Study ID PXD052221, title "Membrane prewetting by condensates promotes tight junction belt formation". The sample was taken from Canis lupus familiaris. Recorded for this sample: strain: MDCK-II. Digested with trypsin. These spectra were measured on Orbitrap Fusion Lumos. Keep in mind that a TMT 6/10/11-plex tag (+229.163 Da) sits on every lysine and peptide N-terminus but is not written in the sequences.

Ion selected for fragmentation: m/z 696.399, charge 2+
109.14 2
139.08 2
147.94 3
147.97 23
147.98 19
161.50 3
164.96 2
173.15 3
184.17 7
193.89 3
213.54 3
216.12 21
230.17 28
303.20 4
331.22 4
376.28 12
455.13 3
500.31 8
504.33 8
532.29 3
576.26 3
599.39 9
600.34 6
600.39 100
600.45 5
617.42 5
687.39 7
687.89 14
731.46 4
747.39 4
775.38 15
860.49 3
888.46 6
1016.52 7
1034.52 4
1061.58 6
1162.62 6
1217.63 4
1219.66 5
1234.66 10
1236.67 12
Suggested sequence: TSNENLQK
P(correct): 0.99
Alternatives: none close
Modified residues: only the fixed ones
Calculated monoisotopic mass: 1390.7822 Da
Intensity explained: 55%
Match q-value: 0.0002
Source protein: Nucleoprotein TPR (TPR, A0A8C0Q5N4)
Residues: 321-328
Protein's organism: Canis lupus
Order taken from the database: S2-N3
Explained peaks: 376.28 -> y1+; 504.33 -> y2+; 617.42 -> y3+; 731.46 -> y4+; 1061.58 -> y7+; 331.22 -> b1+; 532.29 -> b3+; 775.38 -> b5+; 888.46 -> b6+; 1016.52 -> b7+; 600.39 -> y3-NH3+; 687.39 -> precursor-H2O++; 687.89 -> precursor-NH3++; 230.17 -> intact tag